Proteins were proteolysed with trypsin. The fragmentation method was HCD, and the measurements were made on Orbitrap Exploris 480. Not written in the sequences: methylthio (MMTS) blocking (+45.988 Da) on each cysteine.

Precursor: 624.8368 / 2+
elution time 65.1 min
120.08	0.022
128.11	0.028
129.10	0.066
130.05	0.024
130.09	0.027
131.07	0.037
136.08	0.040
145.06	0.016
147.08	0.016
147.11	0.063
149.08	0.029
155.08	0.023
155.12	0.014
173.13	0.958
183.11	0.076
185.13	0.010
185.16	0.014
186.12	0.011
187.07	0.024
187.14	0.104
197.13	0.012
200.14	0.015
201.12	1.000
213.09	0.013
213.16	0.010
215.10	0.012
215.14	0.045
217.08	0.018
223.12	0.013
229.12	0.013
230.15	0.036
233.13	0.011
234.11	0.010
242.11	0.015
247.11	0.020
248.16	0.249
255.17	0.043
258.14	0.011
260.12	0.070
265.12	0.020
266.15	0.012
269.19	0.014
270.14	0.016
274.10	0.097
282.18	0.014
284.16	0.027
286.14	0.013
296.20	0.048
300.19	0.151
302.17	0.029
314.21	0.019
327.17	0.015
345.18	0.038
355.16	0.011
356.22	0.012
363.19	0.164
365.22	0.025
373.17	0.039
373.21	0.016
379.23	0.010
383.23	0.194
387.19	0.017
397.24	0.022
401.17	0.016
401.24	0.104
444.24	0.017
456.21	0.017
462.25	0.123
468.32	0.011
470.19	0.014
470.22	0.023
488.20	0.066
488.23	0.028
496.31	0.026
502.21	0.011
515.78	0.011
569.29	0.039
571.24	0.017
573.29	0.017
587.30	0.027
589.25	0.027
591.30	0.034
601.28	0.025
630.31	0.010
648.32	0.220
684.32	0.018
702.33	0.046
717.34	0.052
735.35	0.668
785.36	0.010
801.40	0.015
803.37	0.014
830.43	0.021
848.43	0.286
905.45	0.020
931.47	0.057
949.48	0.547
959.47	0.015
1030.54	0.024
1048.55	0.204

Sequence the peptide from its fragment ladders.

Neutral precursor mass: 1247.659 Da, from m/z 624.8368 at charge 2+.

y-ion ladder, read starting at the C-terminus, from H2O plus a proton (19.018):
y1 147.11: +128.09 = K
y2 248.16: +101.05 = T
y3 363.19: +115.03 = D
y4 462.25: +99.06 = V
y5 591.30: +129.05 = E
y6 648.32: +57.02 = G
y7 735.35: +87.03 = S
y8 848.43: +113.08 = L/I
y9 949.48: +101.05 = T
y10 1048.55: +99.07 = V
MH+ - last y ion: 200.12 = possibly L/I + S, or T + V (order not shown)

For the b series, read from the N-terminus and start from a proton (1.007):
b2 201.12: +200.11 = possibly L/I + S, or T + V (order not shown)
b3 300.19: +99.07 = V
b4 401.24: +101.05 = T

The steps fix [200.11]VTLSGEVDTK, where a mass stands for residues that they leave open. Mass does not tell L from I, so L stands for either.

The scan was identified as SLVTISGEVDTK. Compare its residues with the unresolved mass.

200.11: SL, 200.116 by calculation
Total: 1247.661 Da calculated, 1247.659 Da from the precursor.

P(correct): 0.99
Ion assignments: 147.11 (y1+); 248.16 (y2+); 363.19 (y3+); 462.25 (y4+); 591.30 (y5+); 648.32 (y6+); 735.35 (y7+); 848.43 (y8+); 949.48 (y9+); 1048.55 (y10+); 201.12 (b2+); 300.19 (b3+); 401.24 (b4+); 129.10 (y1-H2O+); 130.09 (y1-NH3+); 230.15 (y2-H2O+); 345.18 (y3-H2O+); 444.24 (y4-H2O+); 573.29 (y5-H2O+); 630.31 (y6-H2O+); 717.34 (y7-H2O+); 830.43 (y8-H2O+); 931.47 (y9-H2O+); 1030.54 (y10-H2O+); 515.78 (y10-H2O++); 183.11 (b2-H2O+); 282.18 (b3-H2O+); 383.23 (b4-H2O+); 496.31 (b5-H2O+); 173.13 (a2+); 145.06 (internal-SG); 185.16 (internal-LV-CO); 187.07 (internal-GE); 187.14 (internal-TI-CO); 197.13 (internal-TI-H2O); 213.16 (internal-LV); 215.10 (internal-VD); 215.14 (internal-TI); 217.08 (internal-DT); 229.12 (internal-EV); 258.14 (internal-ISG); 274.10 (internal-SGE); 284.16 (internal-TIS-H2O); 286.14 (internal-GEV); 296.20 (internal-LVT-H2O); 302.17 (internal-TIS); 314.21 (internal-LVT); 373.17 (internal-SGEV); 387.19 (internal-ISGE); 401.17 (internal-GEVD)